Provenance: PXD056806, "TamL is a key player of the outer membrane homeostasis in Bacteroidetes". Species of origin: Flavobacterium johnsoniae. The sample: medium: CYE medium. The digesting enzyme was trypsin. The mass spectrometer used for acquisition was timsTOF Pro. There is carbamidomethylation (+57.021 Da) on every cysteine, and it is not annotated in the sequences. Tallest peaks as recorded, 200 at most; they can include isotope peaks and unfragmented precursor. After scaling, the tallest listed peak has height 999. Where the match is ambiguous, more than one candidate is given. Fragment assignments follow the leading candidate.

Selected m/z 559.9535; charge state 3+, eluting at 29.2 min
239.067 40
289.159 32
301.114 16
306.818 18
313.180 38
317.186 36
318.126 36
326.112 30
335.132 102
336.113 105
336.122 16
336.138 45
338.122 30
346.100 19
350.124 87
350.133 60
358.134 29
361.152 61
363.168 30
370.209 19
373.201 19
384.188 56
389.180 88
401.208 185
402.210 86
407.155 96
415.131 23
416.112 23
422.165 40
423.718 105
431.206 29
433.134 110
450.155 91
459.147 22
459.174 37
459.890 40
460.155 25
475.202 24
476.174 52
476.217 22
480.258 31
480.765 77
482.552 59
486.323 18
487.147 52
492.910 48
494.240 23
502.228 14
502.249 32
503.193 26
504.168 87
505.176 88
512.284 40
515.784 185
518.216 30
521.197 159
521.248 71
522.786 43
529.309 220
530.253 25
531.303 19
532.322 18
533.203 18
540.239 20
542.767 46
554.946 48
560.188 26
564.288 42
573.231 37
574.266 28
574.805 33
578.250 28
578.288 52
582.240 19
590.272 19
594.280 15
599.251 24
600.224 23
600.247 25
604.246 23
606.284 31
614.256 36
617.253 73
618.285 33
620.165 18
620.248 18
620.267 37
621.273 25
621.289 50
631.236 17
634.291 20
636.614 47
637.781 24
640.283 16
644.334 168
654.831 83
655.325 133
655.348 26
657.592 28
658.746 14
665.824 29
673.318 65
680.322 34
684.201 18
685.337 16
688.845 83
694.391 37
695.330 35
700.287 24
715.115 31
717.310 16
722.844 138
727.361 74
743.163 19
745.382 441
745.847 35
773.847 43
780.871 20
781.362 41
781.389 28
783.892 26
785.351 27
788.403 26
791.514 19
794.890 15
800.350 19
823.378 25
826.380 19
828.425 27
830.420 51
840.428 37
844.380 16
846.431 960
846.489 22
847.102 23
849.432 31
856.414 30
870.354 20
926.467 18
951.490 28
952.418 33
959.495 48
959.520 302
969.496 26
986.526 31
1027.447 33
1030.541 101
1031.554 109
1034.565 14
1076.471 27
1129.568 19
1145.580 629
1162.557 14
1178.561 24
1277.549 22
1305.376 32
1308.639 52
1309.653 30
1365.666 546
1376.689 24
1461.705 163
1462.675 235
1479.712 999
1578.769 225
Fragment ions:
ion	m/z
y3 +PER	401.208
y4 +K	529.309
y5 +D	644.334
y6 +T	745.382
y6^2+	373.201
y7 +T	846.431
y7^2+	423.718
y8 +I	959.520
y8^2+	480.258
y9 +A	1030.541
y9^2+	515.784
y10 +D	1145.580
y11 +Y	1308.639
y11^2+	654.831
y12 +G	1365.666
y13 +N	1479.712
y14 +V	1578.769
b3 +VVN	313.180
b4 +G	370.209
y3-NH3	384.188
y4-NH3	512.284
y6-H2O	727.361
y7-H2O	828.425
y10-H2O^2+	564.288
y13-H2O	1461.705
y13-NH3	1462.675
y14-H2O^2+	780.871
y14-NH3^2+	781.389
internal-TTD	318.126
internal-NGY	335.132
internal-YDA	350.133
internal-GYDA	407.155
internal-NGY isotope	336.138
y3 isotope	402.210
y11 isotope	1309.653
Best match: VVNGYDAITTDKPER (0.99)
Monoisotopic mass: 1676.8370 Da
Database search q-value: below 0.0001
Protein match: Large ribosomal subunit protein uL2 (rplB, A5FMZ7)
Order not fixed by the main ion series: P13-R15